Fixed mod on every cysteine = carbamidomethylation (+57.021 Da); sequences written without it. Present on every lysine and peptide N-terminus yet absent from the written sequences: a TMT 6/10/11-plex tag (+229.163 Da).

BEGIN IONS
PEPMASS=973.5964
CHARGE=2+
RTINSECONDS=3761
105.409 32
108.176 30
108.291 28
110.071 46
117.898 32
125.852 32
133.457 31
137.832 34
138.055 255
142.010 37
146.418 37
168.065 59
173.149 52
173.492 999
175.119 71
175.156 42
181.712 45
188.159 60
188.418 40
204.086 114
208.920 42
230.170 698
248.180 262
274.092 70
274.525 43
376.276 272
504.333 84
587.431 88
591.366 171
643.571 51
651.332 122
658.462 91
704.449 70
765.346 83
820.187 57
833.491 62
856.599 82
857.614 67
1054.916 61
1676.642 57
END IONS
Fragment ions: y1 at 376.276 | y2 at 504.333 | y3 at 591.366 | y4 at 704.449 | y5 at 833.491 | b1 at 587.431 | b2 at 658.462 | b4 at 856.599 | intact tag at 230.170
Matches: {"KAVVQEEISQK": "99%"}
Modifications: only the fixed ones | Precursor mass error: -1.8 ppm | Share of listed intensity explained: 35% | Bond coverage: 8 of 10 | Neutral mass: 1945.178 Da

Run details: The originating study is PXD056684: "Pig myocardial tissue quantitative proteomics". Sampled organism(s): Sus scrofa domesticus. The sample: strain: Large White; material: myocardial tissue. The proteins underwent trypsin digestion. Note that the data were acquired on Orbitrap Fusion with HCD fragmentation.